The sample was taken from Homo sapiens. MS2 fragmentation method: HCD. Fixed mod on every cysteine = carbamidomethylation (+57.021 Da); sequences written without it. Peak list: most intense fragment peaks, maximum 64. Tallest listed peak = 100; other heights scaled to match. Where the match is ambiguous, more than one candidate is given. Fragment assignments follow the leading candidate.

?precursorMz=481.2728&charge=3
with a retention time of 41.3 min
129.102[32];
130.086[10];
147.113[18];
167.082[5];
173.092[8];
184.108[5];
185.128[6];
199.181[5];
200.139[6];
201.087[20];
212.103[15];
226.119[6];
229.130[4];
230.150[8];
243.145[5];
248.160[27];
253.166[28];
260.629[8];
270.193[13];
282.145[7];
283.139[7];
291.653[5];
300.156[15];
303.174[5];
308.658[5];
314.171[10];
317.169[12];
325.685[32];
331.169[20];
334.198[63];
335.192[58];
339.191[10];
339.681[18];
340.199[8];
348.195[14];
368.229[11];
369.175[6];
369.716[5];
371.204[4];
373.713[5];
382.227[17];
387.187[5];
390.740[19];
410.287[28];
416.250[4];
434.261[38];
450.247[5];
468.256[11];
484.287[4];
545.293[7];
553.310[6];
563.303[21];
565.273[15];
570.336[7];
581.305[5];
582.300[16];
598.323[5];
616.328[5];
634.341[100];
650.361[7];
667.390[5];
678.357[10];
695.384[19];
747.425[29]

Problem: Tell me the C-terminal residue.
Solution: Lysine, written K.

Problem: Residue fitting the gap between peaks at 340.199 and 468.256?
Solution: The gap is 128.057, which matches glutamine (Q), residue mass 128.059.

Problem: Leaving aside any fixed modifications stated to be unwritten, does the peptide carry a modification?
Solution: Negative.

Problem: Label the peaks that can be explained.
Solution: y6 = 634.341, y3 = 335.192, y4 = 434.261, y1-H2O = 129.102, y7 = 747.425, y2 = 248.160, y5 = 563.303, internal AE = 201.087, b6 = 695.384, y1 = 147.113, b6-NH3++ = 339.681, b5 = 582.300, b5-NH3 = 565.273, b2 = 212.103, internal AEV = 300.156, b6++ = 348.195, b4 = 468.256, internal IAE = 314.171, b6-NH3 = 678.357, y1-NH3 = 130.086, b6-H2O++ = 339.191, b3 = 340.199, y2-H2O = 230.150, internal AE-CO = 173.092, internal AEV-H2O = 282.145, y5-H2O = 545.293, b5-NH3++ = 283.139, internal IA = 185.128, b4-NH3++ = 226.119, b5++ = 291.653, a6 = 667.390, internal AEVS = 387.187, y6-H2O = 616.328, a2 = 184.108, internal NK = 243.145, b4-H2O = 450.247, internal NKQ = 371.204, internal KQNL = 484.287, y4-H2O = 416.250

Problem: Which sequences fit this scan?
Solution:
#1 PNKQNLIAEVSTK [very strong]